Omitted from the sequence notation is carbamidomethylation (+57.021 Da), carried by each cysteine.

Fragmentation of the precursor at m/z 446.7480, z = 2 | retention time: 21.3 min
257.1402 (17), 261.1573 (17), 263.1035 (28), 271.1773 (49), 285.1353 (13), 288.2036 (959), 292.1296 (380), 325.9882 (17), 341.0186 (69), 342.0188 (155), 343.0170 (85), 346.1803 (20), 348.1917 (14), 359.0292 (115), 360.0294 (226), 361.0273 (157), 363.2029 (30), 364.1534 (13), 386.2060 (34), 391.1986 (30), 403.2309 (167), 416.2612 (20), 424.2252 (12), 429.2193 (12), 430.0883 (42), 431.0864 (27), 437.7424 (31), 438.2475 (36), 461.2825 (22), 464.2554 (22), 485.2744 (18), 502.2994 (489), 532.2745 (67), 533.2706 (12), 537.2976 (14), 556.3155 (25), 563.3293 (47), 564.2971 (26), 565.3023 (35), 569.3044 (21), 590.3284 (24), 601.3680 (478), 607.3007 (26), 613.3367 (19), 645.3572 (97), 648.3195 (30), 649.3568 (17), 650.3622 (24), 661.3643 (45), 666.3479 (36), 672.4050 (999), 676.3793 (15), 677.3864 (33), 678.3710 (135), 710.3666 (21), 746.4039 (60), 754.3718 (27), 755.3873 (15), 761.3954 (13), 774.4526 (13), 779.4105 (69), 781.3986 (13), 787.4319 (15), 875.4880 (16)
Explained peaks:
288.2036 → y2
403.2309 → y3
502.2994 → y4
601.3680 → y5
672.4050 → y6
292.1296 → b3
391.1986 → b4
271.1773 → y2-NH3
386.2060 → y3-NH3
485.2744 → y4-NH3
363.2029 → a4
437.7424 → precursor-H2O²⁺
Best match: GYAVVDLR
Conf.: 99%
Next best: nothing close
PTMs: none; Elemental formula: C40H65N11O12; Share of listed intensity explained: 63%; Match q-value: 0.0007; Source protein: DNA-binding response regulator, Fis family (MXAN_6224, Q1CZ18); Organism: Myxococcus xanthus

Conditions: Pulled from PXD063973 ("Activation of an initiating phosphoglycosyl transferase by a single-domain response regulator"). Sample origin: Myxococcus xanthus DK 1622. Sample conditions: strain: DK1622 background; material: cells. The peptides result from digestion with trypsin. Instrument: Orbitrap Exploris 480, HCD.